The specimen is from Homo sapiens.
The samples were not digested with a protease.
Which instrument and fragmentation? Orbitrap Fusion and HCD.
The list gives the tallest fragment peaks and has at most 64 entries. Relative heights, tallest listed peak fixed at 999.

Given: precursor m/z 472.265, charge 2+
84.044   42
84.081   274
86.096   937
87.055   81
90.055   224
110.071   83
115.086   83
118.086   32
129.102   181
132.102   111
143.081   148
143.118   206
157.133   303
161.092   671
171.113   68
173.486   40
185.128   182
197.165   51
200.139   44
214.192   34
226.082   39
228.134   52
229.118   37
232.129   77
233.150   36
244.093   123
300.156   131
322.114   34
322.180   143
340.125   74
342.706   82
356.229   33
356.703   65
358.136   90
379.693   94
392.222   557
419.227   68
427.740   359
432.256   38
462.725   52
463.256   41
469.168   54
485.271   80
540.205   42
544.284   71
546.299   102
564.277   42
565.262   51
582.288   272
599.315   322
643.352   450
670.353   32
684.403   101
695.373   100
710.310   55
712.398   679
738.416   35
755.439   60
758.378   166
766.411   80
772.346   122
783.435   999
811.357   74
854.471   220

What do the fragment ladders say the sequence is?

Precursor: m/z 472.265; charge: 2+; neutral mass: 942.515 Da.

y-ion ladder, read starting at the C-terminus, from H2O plus a proton (19.018):
y1 90.055: +71.037 = A
y2 161.092: +71.037 = A
y3 232.129: +71.037 = A
What remains between the final y ion and the whole peptide (MH+)? 711.39 = a gap, left open

b ladder as read from the N-terminus, with a proton (1.007) as the base:
b? 356.229: +355.222 = a gap, left open
b? 485.271: +129.042 = E
b? 599.315: +114.044 = N
b? 712.398: +113.083 = L/I
b? 783.435: +71.037 = A
b? 854.471: +71.036 = A
From: last b ion; to: whole peptide (MH+ - H2O); difference: 71.04 = A

Sequence with mass gaps: [gap 355.222]ENLAAA. Read L as L or I.

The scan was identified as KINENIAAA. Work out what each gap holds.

KIN accounts for the 355.222 gap (calc. 355.222).
Its calculated mass is 942.513 Da, and the precursor gives 942.515.

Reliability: 0.99
Ion assignments: Imm-E-H2O 84.044 | Imm-K-NH3 84.081 | Imm-L/I 86.096 | Imm-N 87.055 | y1 90.055 | y2-H2O 143.081 | y2 161.092 | IN-CO internal 200.139 | a2 214.192 | NE-H2O internal 226.082 | IN internal 228.134 | y3 232.129 | NE internal 244.093 | NEN-H2O internal 340.125 | b3 356.229 | b6(2+) 356.703 | NEN internal 358.136 | b7(2+) 392.222 | b8-NH3(2+) 419.227 | b8(2+) 427.740 | prec-H2O(2+) 463.256 | b4 485.271 | b5-NH3 582.288 | b5 599.315 | a6 684.403 | b6-NH3 695.373 | b6 712.398 | a7 755.439 | b7-NH3 766.411 | b7 783.435 | b8 854.471
Another precursor seems to contribute: ALDPNGTRV/2 at m/z 471.75, with y1 118.086 | b2 185.128 | b3 300.156 | y4 432.256 | y5 546.299 | y6 643.352 | y7 758.378